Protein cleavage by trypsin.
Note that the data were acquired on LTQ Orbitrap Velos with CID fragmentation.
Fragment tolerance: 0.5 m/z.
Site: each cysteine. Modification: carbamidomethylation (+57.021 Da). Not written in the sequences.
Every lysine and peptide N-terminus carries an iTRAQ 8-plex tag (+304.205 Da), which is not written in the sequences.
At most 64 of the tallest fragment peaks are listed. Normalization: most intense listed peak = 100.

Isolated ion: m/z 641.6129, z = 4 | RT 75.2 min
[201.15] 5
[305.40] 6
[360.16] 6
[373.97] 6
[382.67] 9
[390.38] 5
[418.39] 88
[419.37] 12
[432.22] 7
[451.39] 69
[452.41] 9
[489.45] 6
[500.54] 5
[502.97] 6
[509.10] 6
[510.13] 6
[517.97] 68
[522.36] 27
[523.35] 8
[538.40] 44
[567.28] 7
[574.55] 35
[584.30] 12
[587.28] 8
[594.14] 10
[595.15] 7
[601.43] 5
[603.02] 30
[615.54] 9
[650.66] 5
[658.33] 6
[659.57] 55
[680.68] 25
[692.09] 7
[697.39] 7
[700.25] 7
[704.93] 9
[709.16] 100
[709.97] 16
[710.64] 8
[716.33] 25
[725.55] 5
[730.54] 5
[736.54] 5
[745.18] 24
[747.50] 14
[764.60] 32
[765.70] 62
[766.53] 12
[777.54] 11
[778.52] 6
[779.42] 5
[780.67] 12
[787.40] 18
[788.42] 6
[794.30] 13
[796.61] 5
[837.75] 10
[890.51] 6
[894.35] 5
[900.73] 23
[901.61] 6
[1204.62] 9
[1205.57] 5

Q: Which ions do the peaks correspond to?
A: 451.39: y1 +K, 522.36: y2 +A, 764.60: y4 +QN, 489.45: y6++ +NV, 517.97: y7++ +G, 574.55: y8++ +L, 680.68: y10++ +IV, 745.18: y11++ +E, 780.67: y12++ +A, 837.75: y13++ +N, 894.35: y14++ +L, 418.39: b1 +L, 777.54: b4 +PDM(ox), 890.51: b5 +L, 538.40: b7++ +NA, 1204.62: b8 +E, 603.02: b8++, 659.57: b9++ +I, 709.16: b10++ +V, 765.70: b11++ +L, 794.30: b12++ +G, 900.73: b14++ +NV, 747.50: y4-NH3, 390.38: a1, 419.37: b1 M+1, 452.41: y1 M+1, 523.35: y2 M+1, 778.52: b4 M+1, 1205.57: b8 M+1

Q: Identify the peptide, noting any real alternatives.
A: LPDM(ox)LNAEIVLGNVQNAK [0.99]

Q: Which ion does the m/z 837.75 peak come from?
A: Ion y13++ is the peak at m/z 837.75: the last 13 residues (NAEIVLGNVQNAK), charge 2+.

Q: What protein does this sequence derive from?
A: U5 small nuclear ribonucleoprotein 200 kDa helicase (Snrnp200, F1LNJ2, Rattus norvegicus), residues 897 to 914 (other genes whose proteins hold it: 1).